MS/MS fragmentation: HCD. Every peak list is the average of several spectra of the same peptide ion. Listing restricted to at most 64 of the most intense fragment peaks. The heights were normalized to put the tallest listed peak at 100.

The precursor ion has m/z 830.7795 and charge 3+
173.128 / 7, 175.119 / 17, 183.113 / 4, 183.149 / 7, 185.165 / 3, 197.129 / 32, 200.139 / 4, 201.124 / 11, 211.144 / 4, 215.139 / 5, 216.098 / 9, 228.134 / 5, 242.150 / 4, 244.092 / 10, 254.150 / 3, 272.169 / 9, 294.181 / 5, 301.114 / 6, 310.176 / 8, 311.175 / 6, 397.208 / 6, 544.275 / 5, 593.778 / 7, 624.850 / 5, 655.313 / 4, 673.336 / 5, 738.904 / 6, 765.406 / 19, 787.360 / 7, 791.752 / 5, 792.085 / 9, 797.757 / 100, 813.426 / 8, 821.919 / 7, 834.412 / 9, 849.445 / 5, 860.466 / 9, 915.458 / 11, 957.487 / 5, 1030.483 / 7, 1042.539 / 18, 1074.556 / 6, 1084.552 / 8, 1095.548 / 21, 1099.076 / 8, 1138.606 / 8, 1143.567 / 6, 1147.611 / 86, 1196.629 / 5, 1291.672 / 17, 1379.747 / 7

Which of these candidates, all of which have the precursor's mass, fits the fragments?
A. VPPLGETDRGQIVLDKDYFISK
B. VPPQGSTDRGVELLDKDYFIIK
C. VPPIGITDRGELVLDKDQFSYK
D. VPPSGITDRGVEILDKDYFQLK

C.

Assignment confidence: high
Fragment ions: 310.176 y2; 397.208 y3; 544.275 y4; 787.360 y6; 915.458 y7; 1030.483 y8; 1143.567 y9; 849.445 y14++; 957.487 y16++; 1042.539 y18++; 1099.076 y19++; 1147.611 y20++; 765.406 y20+++; 797.757 y21+++; 197.129 b2; 294.181 b3; 624.850 b12++; 655.313 y5-NH3; 1138.606 y20-H2O++